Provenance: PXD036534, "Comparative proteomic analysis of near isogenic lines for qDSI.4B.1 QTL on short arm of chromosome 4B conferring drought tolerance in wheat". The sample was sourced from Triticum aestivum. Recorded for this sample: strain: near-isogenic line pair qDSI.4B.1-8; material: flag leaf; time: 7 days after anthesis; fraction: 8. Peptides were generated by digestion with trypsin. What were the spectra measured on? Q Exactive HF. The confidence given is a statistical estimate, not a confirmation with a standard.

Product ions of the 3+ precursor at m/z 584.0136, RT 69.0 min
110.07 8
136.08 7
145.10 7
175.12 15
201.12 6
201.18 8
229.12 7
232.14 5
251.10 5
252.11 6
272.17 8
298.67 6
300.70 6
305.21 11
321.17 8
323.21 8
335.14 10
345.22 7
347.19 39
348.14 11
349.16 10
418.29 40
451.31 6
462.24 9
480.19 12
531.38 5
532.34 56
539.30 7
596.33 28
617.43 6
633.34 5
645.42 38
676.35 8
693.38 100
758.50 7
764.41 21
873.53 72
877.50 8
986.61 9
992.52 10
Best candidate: [iTRAQ8plex]-LNLLDLAPGGHLGR - secure
Modified residues: an iTRAQ 8-plex tag on the N-terminus
Error: -0.8 ppm
Bonds covered: 12 of 13
Residues whose order the peaks leave open: G10-H11
Annotation: 693.38: y7; 873.53: b5; 532.34: b2; 418.29: b1; 347.19: y7 2+; 645.42: b3; 596.33: y6; 764.41: y8; 175.12: y1; 305.21: whole tag; 349.16: PGGH internal; 992.52: y10; 986.61: b6; 462.24: PGGHL internal; 110.07: imm. H; 676.35: y7-NH3; 877.50: y9; 539.30: y5; 229.12: LD internal; 345.22: y3; 758.50: b4; 617.43: a3; 298.67: y6 2+; 252.11: GGH internal; 201.12: LD-CO internal; 232.14: y2